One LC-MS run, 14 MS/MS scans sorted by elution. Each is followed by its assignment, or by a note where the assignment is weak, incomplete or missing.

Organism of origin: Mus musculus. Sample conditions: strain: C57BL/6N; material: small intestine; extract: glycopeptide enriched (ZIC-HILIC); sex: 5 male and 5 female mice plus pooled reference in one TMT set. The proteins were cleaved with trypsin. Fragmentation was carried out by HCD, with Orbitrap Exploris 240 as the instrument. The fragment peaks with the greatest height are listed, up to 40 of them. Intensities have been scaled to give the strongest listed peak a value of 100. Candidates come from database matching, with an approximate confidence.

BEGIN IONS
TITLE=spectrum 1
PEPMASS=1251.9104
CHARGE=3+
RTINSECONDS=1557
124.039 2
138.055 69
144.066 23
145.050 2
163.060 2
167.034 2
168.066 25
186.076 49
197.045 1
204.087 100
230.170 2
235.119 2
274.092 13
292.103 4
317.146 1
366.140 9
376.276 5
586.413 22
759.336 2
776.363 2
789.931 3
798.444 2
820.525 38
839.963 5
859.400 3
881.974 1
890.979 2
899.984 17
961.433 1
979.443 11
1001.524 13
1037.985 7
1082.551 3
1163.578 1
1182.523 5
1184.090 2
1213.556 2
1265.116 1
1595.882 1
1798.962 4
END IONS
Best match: (+229.16)-ENSTDPHPIK(+229.16), glycosylated (about 2158 Da of glycan, composition uncertain), probable, 90%
Assignments:
HexNAc oxonium: 204.09
HexNAc fragment oxonium: 138.06
HexNAc-H2O oxonium: 186.08
y5: 820.53
HexNAc-2H2O oxonium: 168.07
HexNAc fragment oxonium: 144.07
y3: 586.41
Y1^2+: 899.98
NeuAc-H2O oxonium: 274.09
Y2^2+: 1001.52
HexHexNAc oxonium: 366.14
y1: 376.28
NeuAc oxonium: 292.10
Y1: 1798.96
Y3^2+: 1082.55
Y0^2+: 798.44
internal PH: 235.12
b5: 776.36
cleaved tag: 230.17
b5-17: 759.34
Y0: 1595.88
Y4^2+: 1163.58

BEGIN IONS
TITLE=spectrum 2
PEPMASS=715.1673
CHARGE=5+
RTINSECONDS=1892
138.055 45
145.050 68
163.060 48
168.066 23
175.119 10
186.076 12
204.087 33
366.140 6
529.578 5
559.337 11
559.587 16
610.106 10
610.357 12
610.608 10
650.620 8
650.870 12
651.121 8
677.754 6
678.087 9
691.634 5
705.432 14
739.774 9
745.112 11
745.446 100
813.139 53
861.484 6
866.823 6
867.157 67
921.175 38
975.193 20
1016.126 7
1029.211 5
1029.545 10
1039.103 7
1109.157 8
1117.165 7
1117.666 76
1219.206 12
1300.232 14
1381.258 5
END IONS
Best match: unknown

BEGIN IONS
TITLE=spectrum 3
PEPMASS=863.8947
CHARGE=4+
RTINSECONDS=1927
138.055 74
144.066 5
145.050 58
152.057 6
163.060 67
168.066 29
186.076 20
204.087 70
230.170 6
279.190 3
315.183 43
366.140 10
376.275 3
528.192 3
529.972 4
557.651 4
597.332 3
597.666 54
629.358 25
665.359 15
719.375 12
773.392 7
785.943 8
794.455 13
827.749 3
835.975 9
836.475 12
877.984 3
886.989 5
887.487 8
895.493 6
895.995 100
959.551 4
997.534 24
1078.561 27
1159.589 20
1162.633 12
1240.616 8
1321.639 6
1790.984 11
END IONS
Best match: (+229.16)-RQDPVSWN(+1864.63)K(+229.16), probable, 90%
Elemental formula: C135[13C]8H232N20[15N]2O74
Protein match: Sucrase-isomaltase, intestinal (Mgam, A0A571BF69)
Assignments:
Y1^2+: 896.00
HexNAc fragment oxonium: 138.06
HexNAc oxonium: 204.09
Y1^3+: 597.67
b3^2+: 315.18
HexNAc-2H2O oxonium: 168.07
Y3^2+: 1078.56
b3: 629.36
Y2^2+: 997.53
Y4^2+: 1159.59
HexNAc-H2O oxonium: 186.08
Y2^3+: 665.36
Y0^2+: 794.46
Y3^3+: 719.38
Y1: 1790.98
HexHexNAc oxonium: 366.14
Y5^2+: 1240.62
Y4^3+: 773.39
b6-17: 895.49
cleaved tag: 230.17
HexNAc fragment oxonium: 144.07
Y0^3+: 529.97
y6: 959.55
y1: 376.28
Hex2HexNAc oxonium: 528.19

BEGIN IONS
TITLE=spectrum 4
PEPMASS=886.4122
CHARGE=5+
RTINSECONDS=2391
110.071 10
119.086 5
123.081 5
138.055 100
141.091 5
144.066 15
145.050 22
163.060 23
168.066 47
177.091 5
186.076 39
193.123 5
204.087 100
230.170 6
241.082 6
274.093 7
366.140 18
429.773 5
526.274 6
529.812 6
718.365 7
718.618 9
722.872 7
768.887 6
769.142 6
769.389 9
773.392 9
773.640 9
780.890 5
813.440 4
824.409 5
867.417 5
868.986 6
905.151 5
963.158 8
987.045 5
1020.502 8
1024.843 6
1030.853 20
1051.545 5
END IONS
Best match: no peptide assigned

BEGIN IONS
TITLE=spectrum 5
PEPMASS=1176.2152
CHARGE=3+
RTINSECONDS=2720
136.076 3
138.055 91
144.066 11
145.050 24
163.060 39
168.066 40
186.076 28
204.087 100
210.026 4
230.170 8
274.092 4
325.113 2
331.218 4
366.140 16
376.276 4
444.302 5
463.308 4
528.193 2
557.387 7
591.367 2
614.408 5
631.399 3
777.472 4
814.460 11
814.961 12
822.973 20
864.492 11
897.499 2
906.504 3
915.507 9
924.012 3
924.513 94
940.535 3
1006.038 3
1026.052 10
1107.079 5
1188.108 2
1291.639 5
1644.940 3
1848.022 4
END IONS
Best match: (+229.16)-TLLGYYNQSK(+229.16) with an N-glycan of about 1882 Da, composition not settled, probable, 90%
Assignments:
HexNAc oxonium: 204.09
Y1^2+: 924.51
HexNAc fragment oxonium: 138.06
HexNAc-2H2O oxonium: 168.07
HexNAc-H2O oxonium: 186.08
Y0^2+: 822.97
HexHexNAc oxonium: 366.14
HexNAc fragment oxonium: 144.07
Y2^2+: 1026.05
cleaved tag: 230.17
b3: 557.39
b2: 444.30
Y3^2+: 1107.08
b4: 614.41
b5: 777.47
y2: 463.31
Y1: 1848.02
y1: 376.28
NeuAc-H2O oxonium: 274.09
b1: 331.22
Y0: 1644.94
b6: 940.54
immonium Y: 136.08
Hex2HexNAc oxonium: 528.19
Y4^2+: 1188.11
y3: 591.37

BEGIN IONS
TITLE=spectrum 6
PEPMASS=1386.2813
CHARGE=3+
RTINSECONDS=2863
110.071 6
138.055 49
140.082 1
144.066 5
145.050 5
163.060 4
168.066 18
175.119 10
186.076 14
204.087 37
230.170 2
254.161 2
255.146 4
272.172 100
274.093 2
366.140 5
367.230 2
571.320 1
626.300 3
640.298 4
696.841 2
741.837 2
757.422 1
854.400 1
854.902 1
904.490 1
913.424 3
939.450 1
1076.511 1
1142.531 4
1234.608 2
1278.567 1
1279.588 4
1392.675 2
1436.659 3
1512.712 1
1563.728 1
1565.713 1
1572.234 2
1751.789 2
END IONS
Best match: none found

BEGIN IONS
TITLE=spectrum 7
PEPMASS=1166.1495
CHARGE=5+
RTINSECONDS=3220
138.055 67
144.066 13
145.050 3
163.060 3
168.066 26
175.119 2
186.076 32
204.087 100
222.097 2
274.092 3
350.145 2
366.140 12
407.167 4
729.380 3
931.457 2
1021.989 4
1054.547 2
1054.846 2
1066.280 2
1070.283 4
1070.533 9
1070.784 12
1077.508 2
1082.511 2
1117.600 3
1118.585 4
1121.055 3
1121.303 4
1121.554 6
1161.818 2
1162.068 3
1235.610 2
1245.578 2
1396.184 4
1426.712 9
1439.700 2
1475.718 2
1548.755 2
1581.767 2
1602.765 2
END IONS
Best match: (+229.16)-LENITNPWSPSHSLVQPTLEQTQYSHEHQAAFR plus an N-glycan near 1752 Da; its composition is open, probable, 90%
Assignments:
HexNAc oxonium: 204.09
HexNAc fragment oxonium: 138.06
HexNAc-H2O oxonium: 186.08
HexNAc-2H2O oxonium: 168.07
HexNAc fragment oxonium: 144.07
HexHexNAc oxonium: 366.14
Y1^4+ 13C2: 1070.78
Y1^3+: 1426.71
Y1^4+ 13C: 1070.53
Y2^4+ 13C2: 1121.55
Y1^4+: 1070.28
y24^2+: 1396.18
Y2^4+ 13C: 1121.30
y17^2+: 1021.99
y6: 729.38
NeuAc-H2O oxonium: 274.09
Y2^4+: 1121.06
y9: 1082.51
y1: 175.12
y18-17^2+: 1077.51
y21^2+: 1235.61
y25^2+: 1439.70
y10: 1245.58

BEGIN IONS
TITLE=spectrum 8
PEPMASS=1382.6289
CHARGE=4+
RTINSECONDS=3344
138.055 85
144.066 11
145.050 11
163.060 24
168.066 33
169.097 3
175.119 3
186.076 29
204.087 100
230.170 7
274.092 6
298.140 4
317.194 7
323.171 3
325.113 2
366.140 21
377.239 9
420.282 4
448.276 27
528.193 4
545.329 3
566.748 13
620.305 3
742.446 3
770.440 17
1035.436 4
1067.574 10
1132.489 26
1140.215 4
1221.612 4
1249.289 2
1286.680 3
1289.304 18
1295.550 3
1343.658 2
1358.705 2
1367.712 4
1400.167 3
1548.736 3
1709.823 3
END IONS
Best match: (+229.16)-FAPPQPAEPWSSVK(+229.16)NATTYPPMC(+57.02)SQDAAR plus an N-glycan near 1865 Da; its composition is open, probable, 90%
Assignments:
HexNAc oxonium: 204.09
HexNAc fragment oxonium: 138.06
HexNAc-2H2O oxonium: 168.07
HexNAc-H2O oxonium: 186.08
b2: 448.28
y10: 1132.49
HexHexNAc oxonium: 366.14
Y1^3+: 1289.30
b5: 770.44
y10^2+: 566.75
HexNAc fragment oxonium: 144.07
b8: 1067.57
b1: 377.24
y3: 317.19
cleaved tag: 230.17
y9: 1035.44
Y0^3+: 1221.61
internal PAE: 298.14
a2: 420.28
Hex2HexNAc oxonium: 528.19
y11: 1295.55
y1: 175.12
internal PPQPAE: 620.31
b3: 545.33
a5: 742.45
internal AP: 169.10
internal PPQ: 323.17

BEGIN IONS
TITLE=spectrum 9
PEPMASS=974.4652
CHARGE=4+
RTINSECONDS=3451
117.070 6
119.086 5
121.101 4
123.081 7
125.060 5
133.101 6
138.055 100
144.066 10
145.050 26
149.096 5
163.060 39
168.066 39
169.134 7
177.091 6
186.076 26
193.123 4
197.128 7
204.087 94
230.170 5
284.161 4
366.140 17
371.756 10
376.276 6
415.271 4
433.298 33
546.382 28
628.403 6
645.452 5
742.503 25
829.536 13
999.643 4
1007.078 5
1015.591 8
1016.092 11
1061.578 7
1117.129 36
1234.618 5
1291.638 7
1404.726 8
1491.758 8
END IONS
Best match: (+229.16)-IWVNSSDGISPVIGK(+229.16) carrying about 1865 Da of N-glycan of unsettled composition, probable, 90%
Assignments:
HexNAc fragment oxonium: 138.06
HexNAc oxonium: 204.09
HexNAc-2H2O oxonium: 168.07
Y1^2+: 1117.13
y2: 433.30
y3: 546.38
HexNAc-H2O oxonium: 186.08
y5: 742.50
HexHexNAc oxonium: 366.14
y6: 829.54
Y0^2+ 13C: 1016.09
y5^2+: 371.76
HexNAc fragment oxonium: 144.07
Y0^2+: 1015.59
internal PV: 197.13
internal PV-28: 169.13
b3: 628.40
y1: 376.28
y4: 645.45
cleaved tag: 230.17
y6^2+: 415.27
y8: 999.64
internal SPV: 284.16

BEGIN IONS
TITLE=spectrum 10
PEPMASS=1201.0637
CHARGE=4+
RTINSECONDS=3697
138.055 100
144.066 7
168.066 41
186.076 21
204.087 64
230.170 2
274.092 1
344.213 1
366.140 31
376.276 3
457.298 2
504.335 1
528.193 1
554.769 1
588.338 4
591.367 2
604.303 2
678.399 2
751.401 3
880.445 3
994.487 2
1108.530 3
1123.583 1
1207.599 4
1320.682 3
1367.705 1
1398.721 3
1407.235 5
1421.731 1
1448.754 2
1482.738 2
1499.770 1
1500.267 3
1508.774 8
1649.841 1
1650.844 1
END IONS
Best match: (+229.16)-NIMYENNVITIDLMQNSSQK(+229.16) carrying about 1988 Da of N-glycan of unsettled composition, probable, 90%
Assignments:
HexNAc fragment oxonium: 138.06
HexNAc oxonium: 204.09
HexNAc-2H2O oxonium: 168.07
HexHexNAc oxonium: 366.14
HexNAc-H2O oxonium: 186.08
Y1^2+: 1508.77
HexNAc fragment oxonium: 144.07
Y0^2+: 1407.24
b8: 1207.60
b3: 588.34
b5: 880.45
b9: 1320.68
b7: 1108.53
y1: 376.28
b4: 751.40
y4: 678.40
b2: 457.30
cleaved tag: 230.17
y3: 591.37
b6: 994.49
b1: 344.21
y2: 504.34
b10: 1421.73
b12 13C: 1650.84
Hex2HexNAc oxonium: 528.19
b12: 1649.84

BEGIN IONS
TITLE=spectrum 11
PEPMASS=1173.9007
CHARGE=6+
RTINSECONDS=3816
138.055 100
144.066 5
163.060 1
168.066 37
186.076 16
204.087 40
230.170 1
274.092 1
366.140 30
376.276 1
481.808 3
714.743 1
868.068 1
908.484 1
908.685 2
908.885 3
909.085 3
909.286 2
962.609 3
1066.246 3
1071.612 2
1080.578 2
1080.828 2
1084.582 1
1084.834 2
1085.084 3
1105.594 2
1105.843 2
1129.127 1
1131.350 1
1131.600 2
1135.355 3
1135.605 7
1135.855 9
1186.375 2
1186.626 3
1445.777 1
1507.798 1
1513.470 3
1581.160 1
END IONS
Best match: no confident match

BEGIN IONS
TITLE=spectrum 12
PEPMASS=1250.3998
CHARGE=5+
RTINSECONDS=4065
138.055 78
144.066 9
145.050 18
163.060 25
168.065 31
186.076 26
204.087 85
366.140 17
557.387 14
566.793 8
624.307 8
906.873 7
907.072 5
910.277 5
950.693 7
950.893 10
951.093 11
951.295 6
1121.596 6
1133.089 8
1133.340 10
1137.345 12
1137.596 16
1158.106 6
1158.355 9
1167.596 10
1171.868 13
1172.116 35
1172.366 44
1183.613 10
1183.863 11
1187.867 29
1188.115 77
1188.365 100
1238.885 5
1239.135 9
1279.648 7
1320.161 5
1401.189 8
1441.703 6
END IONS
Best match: no peptide assigned

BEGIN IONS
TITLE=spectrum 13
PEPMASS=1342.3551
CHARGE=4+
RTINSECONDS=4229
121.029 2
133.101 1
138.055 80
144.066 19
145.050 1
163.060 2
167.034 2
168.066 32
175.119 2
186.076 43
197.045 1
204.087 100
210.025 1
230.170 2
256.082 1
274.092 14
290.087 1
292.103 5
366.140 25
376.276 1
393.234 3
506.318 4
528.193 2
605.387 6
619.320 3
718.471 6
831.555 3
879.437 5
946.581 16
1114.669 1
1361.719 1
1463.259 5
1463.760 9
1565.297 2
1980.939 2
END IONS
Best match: (+229.16)-YIVILDPAISGN(+2643.94)ETQPYPAFER, probable, 90%
Elemental formula: C224[13C]4H358N35[15N]O110
Protein match: Sucrase-isomaltase, intestinal (Sis, F8VQM5)
Assignments:
HexNAc oxonium: 204.09
HexNAc fragment oxonium: 138.06
HexNAc-H2O oxonium: 186.08
HexNAc-2H2O oxonium: 168.07
HexHexNAc oxonium: 366.14
HexNAc fragment oxonium: 144.07
b6: 946.58
NeuAc-H2O oxonium: 274.09
Y1^2+ 13C: 1463.76
b3: 605.39
b4: 718.47
NeuAc oxonium: 292.10
Y1^2+: 1463.26
y7: 879.44
b2: 506.32
y5: 619.32
b5: 831.56
b1: 393.23
cleaved tag: 230.17
Hex2HexNAc oxonium: 528.19
y1: 175.12
Y0^2+: 1361.72
b8: 1114.67

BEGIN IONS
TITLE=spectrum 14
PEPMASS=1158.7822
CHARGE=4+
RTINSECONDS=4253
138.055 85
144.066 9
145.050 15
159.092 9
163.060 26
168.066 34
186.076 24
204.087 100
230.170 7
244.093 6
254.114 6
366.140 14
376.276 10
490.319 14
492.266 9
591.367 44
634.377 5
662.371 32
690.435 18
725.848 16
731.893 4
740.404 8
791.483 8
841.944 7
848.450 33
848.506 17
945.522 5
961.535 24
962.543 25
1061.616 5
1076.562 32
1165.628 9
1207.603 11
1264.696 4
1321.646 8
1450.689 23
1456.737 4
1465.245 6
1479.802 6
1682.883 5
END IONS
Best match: none found